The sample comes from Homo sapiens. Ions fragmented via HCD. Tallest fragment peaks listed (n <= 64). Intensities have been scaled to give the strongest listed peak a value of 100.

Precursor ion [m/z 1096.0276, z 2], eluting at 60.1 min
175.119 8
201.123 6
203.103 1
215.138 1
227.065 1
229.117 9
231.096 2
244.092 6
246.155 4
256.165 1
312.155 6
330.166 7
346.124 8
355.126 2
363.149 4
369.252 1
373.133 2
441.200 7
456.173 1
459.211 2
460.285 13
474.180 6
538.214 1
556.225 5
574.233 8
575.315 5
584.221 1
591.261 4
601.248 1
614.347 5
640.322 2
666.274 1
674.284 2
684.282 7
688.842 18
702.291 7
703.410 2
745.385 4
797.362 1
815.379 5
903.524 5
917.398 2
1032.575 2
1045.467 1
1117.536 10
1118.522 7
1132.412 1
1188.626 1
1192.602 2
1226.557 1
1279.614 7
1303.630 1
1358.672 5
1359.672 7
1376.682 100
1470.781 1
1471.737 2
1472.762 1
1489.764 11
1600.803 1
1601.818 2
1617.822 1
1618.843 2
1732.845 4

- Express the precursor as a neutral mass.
  With 1.00728 as the proton mass, (m/z − 1.00728) × 2 = 2190.041 Da.

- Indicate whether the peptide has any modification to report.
  Yes. Modification entry: carbamidomethylation on C10.

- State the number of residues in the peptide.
  Peptide length = 19 residues.

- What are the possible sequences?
  DLTEDQLPSC[Carbamidomethyl]ESLKDTIAR (confidence 0.99)

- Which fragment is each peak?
  175.119 is y1; 201.123 is a2; 203.103 is int. TE-28; 215.138 is int. LT; 229.117 is b2; 231.096 is int. TE; 244.092 is int. DQ; 246.155 is y2; 312.155 is b3-18; 330.166 is b3; 346.124 is int. TED; 355.126 is int. EDQ-18; 373.133 is int. EDQ; 441.200 is b4-18; 459.211 is b4; 460.285 is y4; 474.180 is int. TEDQ; 556.225 is b5-18; 574.233 is b5; 575.315 is y5; 640.322 is y11(2+); 674.284 is int. PSC[Carbamidomethyl]ESL; 684.282 is b6-18; 688.842 is y12(2+); 702.291 is b6; 703.410 is y6; 745.385 is y13(2+); 797.362 is b7-18; 815.379 is b7; 903.524 is y8; 1032.575 is y9; 1192.602 is y10; 1279.614 is y11; 1358.672 is y12-18; 1359.672 is y12-17; 1376.682 is y12; 1471.737 is y13-18; 1472.762 is y13-17; 1489.764 is y13; 1600.803 is y14-17; 1601.818 is y14-17+i; 1617.822 is y14; 1732.845 is y15

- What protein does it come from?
  Phosphoglycerate mutase 1 (PGAM1, P18669), residues 144 to 162.

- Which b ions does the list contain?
  b2, b3, b4, b5, b6 and b7.

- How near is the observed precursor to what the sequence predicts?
  The error is -3.1 ppm relative to the theoretical m/z of 1096.0310.